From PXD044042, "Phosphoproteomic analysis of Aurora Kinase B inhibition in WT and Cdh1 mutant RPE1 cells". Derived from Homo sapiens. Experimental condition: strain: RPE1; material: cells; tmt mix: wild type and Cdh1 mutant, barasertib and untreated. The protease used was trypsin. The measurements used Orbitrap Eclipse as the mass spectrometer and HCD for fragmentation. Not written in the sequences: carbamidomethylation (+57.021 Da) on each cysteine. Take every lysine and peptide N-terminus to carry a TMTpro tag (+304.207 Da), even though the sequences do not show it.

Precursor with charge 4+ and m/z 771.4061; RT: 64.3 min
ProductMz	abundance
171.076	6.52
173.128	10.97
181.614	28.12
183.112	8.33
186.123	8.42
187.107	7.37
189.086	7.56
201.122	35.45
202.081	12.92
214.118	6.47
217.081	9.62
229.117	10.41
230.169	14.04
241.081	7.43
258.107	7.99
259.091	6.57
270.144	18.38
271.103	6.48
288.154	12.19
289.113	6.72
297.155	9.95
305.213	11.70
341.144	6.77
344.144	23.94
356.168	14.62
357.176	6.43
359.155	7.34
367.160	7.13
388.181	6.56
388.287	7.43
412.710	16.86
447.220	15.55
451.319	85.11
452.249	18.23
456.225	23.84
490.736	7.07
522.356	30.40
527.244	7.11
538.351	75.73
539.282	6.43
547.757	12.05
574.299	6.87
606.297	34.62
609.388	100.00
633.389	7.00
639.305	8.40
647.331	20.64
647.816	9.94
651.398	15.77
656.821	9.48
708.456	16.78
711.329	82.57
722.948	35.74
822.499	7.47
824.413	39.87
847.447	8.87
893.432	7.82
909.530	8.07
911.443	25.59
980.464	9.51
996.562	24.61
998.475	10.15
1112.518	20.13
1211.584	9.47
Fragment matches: {"609.388": "y3", "451.319": "y1", "711.329": "b4", "538.351": "y2", "824.413": "b5", "201.122": "int(LS)", "911.443": "b6", "996.562": "y7", "647.331": "b4-CH4SO", "1112.518": "b8", "270.144": "int(LSS-H2O)", "452.249": "b1", "708.456": "y4", "202.081": "int(SN)", "288.154": "int(LSS)", "305.213": "intact tag", "173.128": "int(LS-CO)", "229.117": "int(DL)", "998.475": "b7", "980.464": "b7-H2O", "1211.584": "b9", "847.447": "b6-CH4SO", "186.123": "int(NV-CO)", "183.112": "int(LS-H2O)", "909.530": "y6", "893.432": "b6-H2O", "189.086": "int(TS)", "822.499": "y5", "187.107": "int(VS)", "289.113": "int(SSN)", "388.181": "int(SSNV)", "171.076": "int(TS-H2O)", "271.103": "int(SSN-H2O)", "214.118": "int(NV)", "539.282": "b2"}
Leading candidate: M[+15.9949]SGDLSSNVTVSVTSSTISSNVASK
Conf.: 0.99
Chemical formula: C115[13C]14H222N30[15N]4O49S; Error: -1.4 ppm; Share of listed intensity explained: 65%; Cleavages seen: 15 of 24; Taxon: Homo sapiens; Neutral mass: 3081.595 Da; Order not fixed by the main ion series: G3-D4, T10-I18